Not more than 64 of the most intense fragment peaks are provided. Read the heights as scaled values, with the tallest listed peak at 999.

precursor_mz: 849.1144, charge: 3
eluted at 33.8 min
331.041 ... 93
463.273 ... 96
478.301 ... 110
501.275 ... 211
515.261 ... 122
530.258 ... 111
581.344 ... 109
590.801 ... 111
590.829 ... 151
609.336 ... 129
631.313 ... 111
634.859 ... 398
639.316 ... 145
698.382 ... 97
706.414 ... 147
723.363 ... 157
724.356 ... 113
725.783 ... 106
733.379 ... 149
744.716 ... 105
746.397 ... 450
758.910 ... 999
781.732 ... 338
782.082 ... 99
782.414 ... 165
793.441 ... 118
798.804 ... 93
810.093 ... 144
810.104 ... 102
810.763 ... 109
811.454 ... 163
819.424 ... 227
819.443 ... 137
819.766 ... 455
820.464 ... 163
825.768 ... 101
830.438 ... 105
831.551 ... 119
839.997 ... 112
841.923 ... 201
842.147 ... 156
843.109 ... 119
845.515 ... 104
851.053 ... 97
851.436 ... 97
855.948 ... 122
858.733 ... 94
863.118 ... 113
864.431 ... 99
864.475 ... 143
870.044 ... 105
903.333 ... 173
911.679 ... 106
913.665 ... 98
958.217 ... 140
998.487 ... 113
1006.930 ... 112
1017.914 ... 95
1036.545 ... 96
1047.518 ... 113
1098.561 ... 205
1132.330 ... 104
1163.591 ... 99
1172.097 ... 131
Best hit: VTLASHHPADFTPAVHASLDKFLA
How sure: low, 50%
Not ruled out: VTLASHHPADFTPAVHASLDKFIA (low, 50%)
I/L variants: identical fragment masses.
Precursor neutral mass: 2544.321 Da
Peaks accounted for under the best match:
| m/z | ion |
|---|---|
| 478.301 | y4 |
| 501.275 | y9^2 |
| 515.261 | b10^2 |
| 581.344 | a6 |
| 609.336 | b6 |
| 634.859 | y12^2 |
| 639.316 | b12^2 |
| 706.414 | y6 |
| 723.363 | b14^2 |
| 744.716 | y21^3 |
| 746.397 | b7 |
| 758.910 | y14^2 |
| 793.441 | y7 |
| 843.109 | parent-H2O^3 |
| 864.475 | y8 |
| 1098.561 | b21^2 |
| 1163.591 | b22-NH3^2 |
| 1172.097 | b22^2 |

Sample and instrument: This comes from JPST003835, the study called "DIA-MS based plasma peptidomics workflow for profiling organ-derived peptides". Origin (species): Mus musculus. Protease treatment was omitted before the peptides were measured. Instrument: timsTOF HT.